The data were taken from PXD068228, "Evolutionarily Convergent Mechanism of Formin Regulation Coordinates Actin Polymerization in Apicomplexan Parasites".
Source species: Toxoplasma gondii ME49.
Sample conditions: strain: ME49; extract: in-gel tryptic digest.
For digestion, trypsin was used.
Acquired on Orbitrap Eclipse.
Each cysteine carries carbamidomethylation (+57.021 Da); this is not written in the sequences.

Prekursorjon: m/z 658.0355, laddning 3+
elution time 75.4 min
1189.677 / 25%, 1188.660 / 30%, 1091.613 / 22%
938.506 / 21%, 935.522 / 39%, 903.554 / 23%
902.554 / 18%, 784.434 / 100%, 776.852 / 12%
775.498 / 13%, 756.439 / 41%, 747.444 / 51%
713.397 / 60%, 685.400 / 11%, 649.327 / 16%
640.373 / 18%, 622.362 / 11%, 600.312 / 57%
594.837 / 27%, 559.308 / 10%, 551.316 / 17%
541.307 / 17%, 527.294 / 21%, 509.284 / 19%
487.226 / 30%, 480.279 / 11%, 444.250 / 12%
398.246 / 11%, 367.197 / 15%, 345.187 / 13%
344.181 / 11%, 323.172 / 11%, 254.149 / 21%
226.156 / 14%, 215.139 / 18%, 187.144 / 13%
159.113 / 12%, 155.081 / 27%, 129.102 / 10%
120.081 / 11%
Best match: RGSADLLAPGVSTPVALGYK
Probability correct: 0.99
PTMs: none | Formula: C88H146N24O27 | Precursor mass error: +2.9 ppm | Matched intensity: 66% | Backbone bonds with an ion: 11 of 19 | Organism: Toxoplasma gondii | Precursor neutral mass: 1971.085 Da | Residues whose order the peaks leave open: R1-D5, S12-T13, P14-V15, G18-K20
Peak assignments: 367.197 (y3); 480.279 (y4); 551.316 (y5); 747.444 (y7); 935.522 (y9); 1091.613 (y11); 1188.660 (y12); 594.837 (y12++); 487.226 (b5); 600.312 (b6); 713.397 (b7); 784.434 (b8); 938.506 (b10); 129.102 (y1-H2O); 509.284 (y10-NH3++); 685.400 (a7); 756.439 (a8); 155.081 (int. PG); 254.149 (int. PGV)